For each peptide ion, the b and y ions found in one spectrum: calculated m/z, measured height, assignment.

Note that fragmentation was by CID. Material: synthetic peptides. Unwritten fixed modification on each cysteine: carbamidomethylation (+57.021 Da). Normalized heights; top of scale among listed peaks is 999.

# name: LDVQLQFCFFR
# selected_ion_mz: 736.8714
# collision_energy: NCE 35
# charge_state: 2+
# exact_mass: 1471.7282
                   MZ    Relative intensity                   Ion
              322.187                   122                    y2
              328.187                    49                    b3
              456.245                   171                    b4
              469.256                   292                    y3
              509.252                    97                  y7^2
              569.329                   171                    b5
              573.282                    73                  y8^2
              622.816                   146                  y9^2
              629.286                   585                    y4
              680.329                   219                 y10^2
              697.388                   292                    b6
              776.355                   877                    y5
              844.456                   122                    b7
              904.413                   999                    y6
             1004.487                    73                    b8
             1017.497                   853                    y7
             1151.555                    73                    b9
             1298.624                    97                   b10
//

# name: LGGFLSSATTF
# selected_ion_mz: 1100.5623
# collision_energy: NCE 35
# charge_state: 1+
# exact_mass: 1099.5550
                   MZ    Relative intensity                   Ion
              368.182                   156                    y3
              375.203                    94                    b4
              488.287                   187                    b5
              526.251                    94                    y5
              575.319                   219                    b6
              613.283                   312                    y6
              662.351                   156                    b7
              726.367                   375                    y7
              733.388                   749                    b8
              834.436                   718                    b9
              873.435                   343                    y8
              930.457                   219                    y9
              935.483                   999                   b10
              987.478                    94                   y10
//

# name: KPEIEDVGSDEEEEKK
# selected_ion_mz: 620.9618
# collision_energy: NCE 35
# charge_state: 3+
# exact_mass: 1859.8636
                   MZ    Relative intensity                   Ion
              226.155                    40                    b2
              275.208                    80                    y2
              331.671                    10                  y5^2
              355.198                    10                    b3
              356.679                    10                  b6^2
              396.193                    80                  y6^2
              404.250                    30                    y3
              453.706                    40                  y7^2
              468.282                    30                    b4
              497.222                   110                  y8^2
              525.733                   130                  y9^2
              533.293                    60                    y4
              535.754                    20                 b10^2
              575.267                   360                 y10^2
              597.324                    60                    b5
              600.275                    30                 b11^2
              632.781                    30                 y11^2
              662.336                    90                    y5
              664.796                    20                 b12^2
              697.302                    70                 y12^2
              712.351                   310                    b6
              729.318                    30                 b13^2
              753.844                    50                 y13^2
              791.378                    80                    y6
              793.839                    60                 b14^2
              811.420                   150                    b7
              818.365                   130                 y14^2
              857.886                   150                 b15^2
              866.892                   999                 y15^2
              868.441                   400                    b8
              906.405                    80                    y7
              955.473                    30                    b9
              993.437                    60                    y8
             1050.459                   120                    y9
             1070.500                    50                   b10
             1149.527                    20                   y10
             1199.543                    10                   b11
             1264.554                    10                   y11
//

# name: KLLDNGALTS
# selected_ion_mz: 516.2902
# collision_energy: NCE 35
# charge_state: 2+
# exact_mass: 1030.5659
                   MZ    Relative intensity                   Ion
              207.098                   160                    y2
              242.186                    10                    b2
              320.182                    30                    y3
              355.270                    60                    b3
              413.245                    30                  b8^2
              448.240                    10                    y5
              463.769                   999                  b9^2
              470.297                    50                    b4
              562.283                    30                    y6
              584.340                    30                    b5
              677.310                    50                    y7
              712.399                    90                    b7
              790.394                    30                    y8
              825.483                   440                    b8
              903.478                    10                    y9
              926.531                   110                    b9
//

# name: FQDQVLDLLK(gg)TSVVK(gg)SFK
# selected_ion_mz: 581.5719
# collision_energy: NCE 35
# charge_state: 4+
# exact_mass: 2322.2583
                   MZ    Relative intensity                   Ion
              276.134                    90                    b2
              294.181                    50                    y2
              312.179                    30                  y4^2
              361.713                   120                  y5^2
              381.213                   190                    y3
              391.161                    50                    b3
              411.248                    90                  y6^2
              417.907                    30                  y9^3
              454.764                    70                  y7^2
              455.601                    80                 y10^3
              493.296                   270                 y11^3
              505.287                   170                  y8^2
              519.220                   160                    b4
              531.638                   220                 y12^3
              569.333                    80                 y13^3
              602.356                    50                 y14^3
              618.288                   629                    b5
              623.351                   340                    y4
              626.356                   529                  y9^2
              645.042                    60                 y15^3
              648.358                    40                 b15^3
              657.856                    40                 b10^2
              677.369                    70                 b16^3
              682.898                   509                 y10^2
              683.384                   979                 y16^3
              708.380                    40                 b11^2
              722.420                   330                    y5
              726.071                    60                 y17^3
              731.372                   130                    b6
              739.440                   240                 y11^2
              751.896                    50                 b12^2
              796.954                   999                 y12^2
              801.430                    50                 b13^2
              821.488                    60                    y6
              846.399                   340                    b7
              853.496                   330                 y13^2
              903.030                    50                 y14^2
              908.520                    40                    y7
              959.483                   160                    b8
              967.060                    10                 y15^2
             1009.568                    40                    y8
             1072.567                    60                    b9
//

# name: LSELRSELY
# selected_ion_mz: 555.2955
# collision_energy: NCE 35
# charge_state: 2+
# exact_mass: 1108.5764
                   MZ    Relative intensity                   Ion
              182.081                   350                    y1
              201.123                    80                    b2
              295.165                   270                    y2
              330.166                    90                    b3
              390.716                    20                  y6^2
              408.217                    70                  b7^2
              424.208                    20                    y3
              443.250                    50                    b4
              455.237                   310                  y7^2
              464.759                   659                  b8^2
              498.753                    30                  y8^2
              511.240                    70                    y4
              599.351                   180                    b5
              667.341                   130                    y5
              686.383                    40                    b6
              780.425                   150                    y6
              815.426                   519                    b7
              909.468                   270                    y7
              928.510                   999                    b8
              996.500                    90                    y8
//

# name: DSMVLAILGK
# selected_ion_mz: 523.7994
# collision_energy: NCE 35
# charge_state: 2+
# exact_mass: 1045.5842
                   MZ    Relative intensity                   Ion
              203.066                    80                    b2
              204.134                   150                    y2
              317.218                   240                    y3
              334.107                   230                    b3
              422.770                   220                  y8^2
              430.302                   250                    y4
              433.175                   490                    b4
              466.286                    30                  y9^2
              501.340                   450                    y5
              546.259                   190                    b5
              614.424                   999                    y6
              617.296                   210                    b6
              713.492                   609                    y7
              730.380                   180                    b7
              843.464                   240                    b8
              844.532                   370                    y8
              900.486                    30                    b9
//

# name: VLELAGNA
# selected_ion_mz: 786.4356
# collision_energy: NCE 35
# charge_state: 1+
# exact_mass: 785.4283
                   MZ    Relative intensity                   Ion
              332.156                    86                    y4
              342.202                   172                    b3
              445.241                   327                    y5
              455.286                   293                    b4
              526.324                   999                    b5
              574.283                   344                    y6
              583.345                   655                    b6
              687.367                    17                    y7
              697.388                   982                    b7
//

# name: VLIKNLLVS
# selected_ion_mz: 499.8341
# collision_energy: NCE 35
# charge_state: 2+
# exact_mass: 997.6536
                   MZ    Relative intensity                   Ion
              205.118                    80                    y2
              213.160                    90                    b2
              318.202                    20                    y3
              326.244                    30                    b3
              341.237                    10                  b6^2
              397.779                   180                  b7^2
              447.313                   999                  b8^2
              450.300                    20                  y8^2
              454.339                    20                    b4
              568.382                    20                    b5
              673.424                    30                    y6
              681.466                    80                    b6
              786.508                   140                    y7
              794.550                   420                    b7
              893.618                    60                    b8
//